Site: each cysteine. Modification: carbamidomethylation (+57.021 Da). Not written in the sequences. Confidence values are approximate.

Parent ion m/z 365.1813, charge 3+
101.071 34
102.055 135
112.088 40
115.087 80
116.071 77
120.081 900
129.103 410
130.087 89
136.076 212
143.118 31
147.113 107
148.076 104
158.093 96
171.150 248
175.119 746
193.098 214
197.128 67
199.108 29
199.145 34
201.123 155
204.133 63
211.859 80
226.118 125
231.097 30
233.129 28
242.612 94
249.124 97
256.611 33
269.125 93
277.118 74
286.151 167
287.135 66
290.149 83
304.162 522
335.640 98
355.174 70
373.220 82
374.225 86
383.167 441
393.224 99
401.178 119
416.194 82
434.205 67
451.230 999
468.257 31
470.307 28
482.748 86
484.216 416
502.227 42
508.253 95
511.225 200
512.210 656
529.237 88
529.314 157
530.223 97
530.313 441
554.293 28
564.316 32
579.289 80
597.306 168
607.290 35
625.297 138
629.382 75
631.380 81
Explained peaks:
175.12,y1
304.16,y2
451.23,y3
226.12,y3++
564.32,y4
482.75,y7++
401.18,b3
530.22,b4
158.09,y1-NH3
286.15,y2-H2O
287.14,y2-NH3
434.21,y3-NH3
383.17,b3-H2O
512.21,b4-H2O
256.61,b4-H2O++
625.30,b5-H2O
102.06,a1
502.23,a4
249.12,internal FE-CO
277.12,internal FE
112.09,immonium R-NH3
120.08,immonium F
Interpretation: EDREIFER
P(correct): 0.99
Modifications: none | Intensity explained: 54% | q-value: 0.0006 | Protein match: Iron-sulfur protein (CD630_07300, Q189S3) | Taxon: Clostridioides difficile | Neutral mass: 1092.522 Da | Order taken from the database: D2-R3

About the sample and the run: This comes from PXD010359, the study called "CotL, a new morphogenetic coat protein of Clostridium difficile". The sample originates from Clostridioides difficile 630. Conditions of this sample: strain: 630; material: spores; extract: total spore proteins, urea 8 M. The digest was prepared with trypsin. Mass spectrometer Q Exactive HF, fragmentation HCD.